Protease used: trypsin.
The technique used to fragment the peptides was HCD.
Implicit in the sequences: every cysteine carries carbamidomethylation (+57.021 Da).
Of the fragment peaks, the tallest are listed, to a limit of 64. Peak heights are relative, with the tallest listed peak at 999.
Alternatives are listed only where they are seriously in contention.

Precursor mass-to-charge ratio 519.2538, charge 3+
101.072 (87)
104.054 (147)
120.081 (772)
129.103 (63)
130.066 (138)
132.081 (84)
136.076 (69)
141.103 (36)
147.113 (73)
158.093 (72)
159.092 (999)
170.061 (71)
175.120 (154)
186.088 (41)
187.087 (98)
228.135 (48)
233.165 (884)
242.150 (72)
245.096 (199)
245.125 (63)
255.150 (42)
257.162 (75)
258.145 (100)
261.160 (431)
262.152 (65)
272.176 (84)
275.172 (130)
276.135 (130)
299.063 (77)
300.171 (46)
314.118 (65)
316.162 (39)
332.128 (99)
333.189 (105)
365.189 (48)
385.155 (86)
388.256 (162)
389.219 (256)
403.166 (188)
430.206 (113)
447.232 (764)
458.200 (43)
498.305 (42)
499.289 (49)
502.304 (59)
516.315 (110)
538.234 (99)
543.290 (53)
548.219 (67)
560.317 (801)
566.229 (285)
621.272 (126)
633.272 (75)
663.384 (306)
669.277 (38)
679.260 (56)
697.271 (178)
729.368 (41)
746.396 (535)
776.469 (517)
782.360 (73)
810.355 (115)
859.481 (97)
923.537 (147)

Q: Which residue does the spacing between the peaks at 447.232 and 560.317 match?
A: The peaks are 113.085 apart, matching leucine or isoleucine (L/I) with residue mass 113.084.

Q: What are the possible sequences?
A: PM[+15.9949]SAYMLWLNASR (prob. 0.99)

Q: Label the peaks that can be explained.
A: Imm-M = 104.054, Imm-Y = 136.076, y1-17 = 158.093, Imm-W = 159.092, y1 = 175.120, internal NA = 186.088, internal LN = 228.135, b2 = 245.096, y2-17 = 245.125, y2 = 262.152, internal LW-28 = 272.176, internal LW = 300.171, b3-18 = 314.118, y3-17 = 316.162, b3 = 332.128, y3 = 333.189, y6-17^2+ = 365.189, b4-18 = 385.155, b4 = 403.166, y4-17 = 430.206, y4 = 447.232, a5 = 538.234, y5-17 = 543.290, b5-18 = 548.219, y5 = 560.317, b5 = 566.229, b6-64 = 633.272, a6 = 669.277, b6-18 = 679.260, b6 = 697.271, y6-17 = 729.368, y6 = 746.396, a7 = 782.360, b7 = 810.355, y7 = 859.481

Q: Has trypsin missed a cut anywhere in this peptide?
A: The peptide contains none.

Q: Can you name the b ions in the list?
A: b2, b3, b4, b5, b6 and b7.